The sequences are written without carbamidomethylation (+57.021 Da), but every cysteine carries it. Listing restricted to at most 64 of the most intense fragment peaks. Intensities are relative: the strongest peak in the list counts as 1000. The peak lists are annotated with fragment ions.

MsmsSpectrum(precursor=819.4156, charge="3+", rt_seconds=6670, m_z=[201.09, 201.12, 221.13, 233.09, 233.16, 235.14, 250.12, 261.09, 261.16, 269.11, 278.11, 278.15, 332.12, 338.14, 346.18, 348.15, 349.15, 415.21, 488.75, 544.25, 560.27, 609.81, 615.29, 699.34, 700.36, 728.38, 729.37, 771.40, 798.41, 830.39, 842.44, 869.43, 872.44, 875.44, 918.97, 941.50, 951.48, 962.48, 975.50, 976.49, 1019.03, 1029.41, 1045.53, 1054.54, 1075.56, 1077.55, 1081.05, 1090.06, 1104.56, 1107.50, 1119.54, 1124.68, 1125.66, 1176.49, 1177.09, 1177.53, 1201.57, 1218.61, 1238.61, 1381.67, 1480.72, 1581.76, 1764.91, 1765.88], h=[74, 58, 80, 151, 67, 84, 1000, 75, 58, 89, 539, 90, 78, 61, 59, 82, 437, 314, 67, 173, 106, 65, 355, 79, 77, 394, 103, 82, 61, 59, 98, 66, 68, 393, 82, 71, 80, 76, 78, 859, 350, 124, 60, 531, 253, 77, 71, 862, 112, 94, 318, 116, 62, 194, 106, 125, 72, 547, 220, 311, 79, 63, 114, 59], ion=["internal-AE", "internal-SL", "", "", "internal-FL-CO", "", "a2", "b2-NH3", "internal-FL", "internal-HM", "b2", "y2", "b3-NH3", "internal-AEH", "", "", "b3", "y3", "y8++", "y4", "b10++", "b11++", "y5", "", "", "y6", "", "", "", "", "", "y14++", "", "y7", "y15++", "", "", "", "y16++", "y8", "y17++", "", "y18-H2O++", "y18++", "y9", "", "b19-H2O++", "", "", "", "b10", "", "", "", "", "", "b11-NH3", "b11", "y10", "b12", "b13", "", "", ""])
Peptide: NYAASLVRDEVYVTFLAEHMK
Confidence: 99%
Runners-up: none found
Formula: C111H170N28O33S; Error: +1.8 ppm; Explained intensity: 71%; Backbone bonds with an ion: 16 of 20; Organism: Bacillus atrophaeus

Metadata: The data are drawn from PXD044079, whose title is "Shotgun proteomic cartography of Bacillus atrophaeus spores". The sample derives from Bacillus atrophaeus ATCC 9372. The sample was digested using trypsin. Which instrument? Q Exactive HF.